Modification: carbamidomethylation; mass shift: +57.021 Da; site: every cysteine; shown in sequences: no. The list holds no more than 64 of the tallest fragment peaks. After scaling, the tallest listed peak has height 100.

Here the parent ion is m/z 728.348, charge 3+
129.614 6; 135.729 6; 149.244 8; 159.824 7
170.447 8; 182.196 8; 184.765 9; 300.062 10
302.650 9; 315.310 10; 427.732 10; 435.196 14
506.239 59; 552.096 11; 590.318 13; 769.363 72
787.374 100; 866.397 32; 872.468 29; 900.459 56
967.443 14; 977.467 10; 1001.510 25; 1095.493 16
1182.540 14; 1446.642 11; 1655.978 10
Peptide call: RYDAPPSITSGATEM[Oxidation]SELNK
Assignment confidence: probable
Also possible: none close
Monoisotopic mass: 2182.0212 Da
Share of listed intensity explained: 77%
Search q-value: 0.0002
Protein match: Uncharacterized protein LOC113500331 (LOC113500331, A0A7E5W884)
Organism: Trichoplusia ni
Precursor neutral mass: 2182.022 Da
Order taken from the database: R1-D3, P5-S7, G11-A12, E14-M15, S16-K20
Ions assigned:
590.318  y5
866.397  y7
967.443  y8
1095.493  y10
1182.540  y11
435.196  b3
506.239  b4
787.374  b7
900.459  b8
1001.510  b9
769.363  b7-H2O
872.468  a8

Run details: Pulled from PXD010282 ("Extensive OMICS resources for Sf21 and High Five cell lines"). Species in the dataset: Spodoptera frugiperda and Trichoplusia ni. Sample details: strain: High Five; material: cells; extract: tryptic peptides, high pH reversed-phase prefractionated; method: MaxQuant Andromeda peak list, HCD FTMS. Enzyme: trypsin. Fragment peaks have been charge-reduced to 1+ wherever their charge could be determined.